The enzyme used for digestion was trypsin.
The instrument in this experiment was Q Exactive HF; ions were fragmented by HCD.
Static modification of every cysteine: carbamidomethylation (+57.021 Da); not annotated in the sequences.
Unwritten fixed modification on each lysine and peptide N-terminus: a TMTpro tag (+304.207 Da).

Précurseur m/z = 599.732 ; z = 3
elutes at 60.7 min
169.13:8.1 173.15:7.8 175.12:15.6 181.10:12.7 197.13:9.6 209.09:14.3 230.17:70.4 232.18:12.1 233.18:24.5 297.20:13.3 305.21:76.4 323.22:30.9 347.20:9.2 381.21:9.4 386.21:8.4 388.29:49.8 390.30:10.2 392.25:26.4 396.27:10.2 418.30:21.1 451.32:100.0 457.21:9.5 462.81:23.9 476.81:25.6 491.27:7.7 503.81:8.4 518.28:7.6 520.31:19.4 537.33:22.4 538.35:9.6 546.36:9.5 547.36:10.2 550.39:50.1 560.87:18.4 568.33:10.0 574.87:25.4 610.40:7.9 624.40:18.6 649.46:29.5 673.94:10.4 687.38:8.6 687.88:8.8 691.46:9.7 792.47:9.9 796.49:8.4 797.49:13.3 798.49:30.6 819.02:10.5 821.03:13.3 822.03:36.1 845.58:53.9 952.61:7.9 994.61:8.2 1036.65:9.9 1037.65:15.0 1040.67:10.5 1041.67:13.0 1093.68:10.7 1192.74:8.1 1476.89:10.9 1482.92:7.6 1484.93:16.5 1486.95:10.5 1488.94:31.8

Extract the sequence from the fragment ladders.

Neutral mass 1796.174 Da (precursor m/z 599.732, 3+).

y series (read from the C-terminus; start 19.018, water plus a proton):
y1 451.32: +432.30 = K(+304.21)
y2 550.39: +99.07 = V
y3 649.46: +99.07 = V
y5 845.58: +196.12 = a gap, perhaps P + V
Last y -> MH+ (whole peptide): 951.60 = an open gap

b ions in order from the N-terminus, measured from a proton (1.007):
b1 392.25: +391.24 = S with the terminal +304.21
b2 520.31: +128.06 = Q
b3 952.61: +432.30 = K(+304.21)

That gives SQK(196.12 Da)VVK; these steps do not settle the rest.

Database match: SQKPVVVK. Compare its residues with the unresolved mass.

PV weighs 196.121, for the gap of 196.12.
Total: 1796.171 Da calculated, 1796.174 Da from the precursor.

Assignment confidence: 99%
Assigned peaks: 305.21 = tag ion; 392.25 = b1; 451.32 = y1; 476.81 = b3^2+; 520.31 = b2; 550.39 = y2; 574.87 = b5^2+; 624.40 = b6^2+; 649.46 = y3; 673.94 = b7^2+; 845.58 = y5; 952.61 = b3